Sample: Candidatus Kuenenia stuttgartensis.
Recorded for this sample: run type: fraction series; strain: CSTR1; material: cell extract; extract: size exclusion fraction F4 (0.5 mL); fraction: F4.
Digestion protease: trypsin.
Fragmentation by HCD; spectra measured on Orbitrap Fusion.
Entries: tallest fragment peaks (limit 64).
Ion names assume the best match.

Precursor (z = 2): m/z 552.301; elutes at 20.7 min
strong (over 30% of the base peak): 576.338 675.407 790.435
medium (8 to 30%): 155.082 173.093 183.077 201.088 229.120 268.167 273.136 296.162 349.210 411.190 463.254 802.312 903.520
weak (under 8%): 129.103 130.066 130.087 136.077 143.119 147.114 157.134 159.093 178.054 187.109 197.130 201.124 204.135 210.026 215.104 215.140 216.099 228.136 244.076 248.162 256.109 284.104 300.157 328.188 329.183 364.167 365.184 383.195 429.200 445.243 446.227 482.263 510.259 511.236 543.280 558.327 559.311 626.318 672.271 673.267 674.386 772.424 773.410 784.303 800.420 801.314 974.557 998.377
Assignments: 147.11 = y1, 248.16 = y2, 349.21 = y3, 463.25 = y4, 576.34 = y5, 675.41 = y6, 790.44 = y7, 903.52 = y8, 974.56 = y9, 201.09 = b2, 429.20 = b4, 129.10 = y1-H2O, 130.09 = y1-NH3, 445.24 = y4-H2O, 446.23 = y4-NH3, 558.33 = y5-H2O, 559.31 = y5-NH3, 772.42 = y7-H2O, 773.41 = y7-NH3, 183.08 = b2-H2O, 296.16 = b3-H2O, 411.19 = b4-H2O, 510.26 = b5-H2O, 173.09 = a2, 187.11 = internal DV-CO, 201.12 = internal ID-CO, 215.10 = internal DV, 216.10 = internal NT, 228.14 = internal LN, 229.12 = internal ID, 300.16 = internal AID, 328.19 = internal IDV, 329.18 = internal LNT
Interpretation: EAIDVLNTTK
Probability correct: 99%
Molecular formula: C47H82N12O18
Theoretical neutral mass: 1102.5870 Da
Share of listed intensity explained: 79%
Bonds covered: 9 of 9
Neutral mass: 1102.587 Da
Stretches of unproven order: none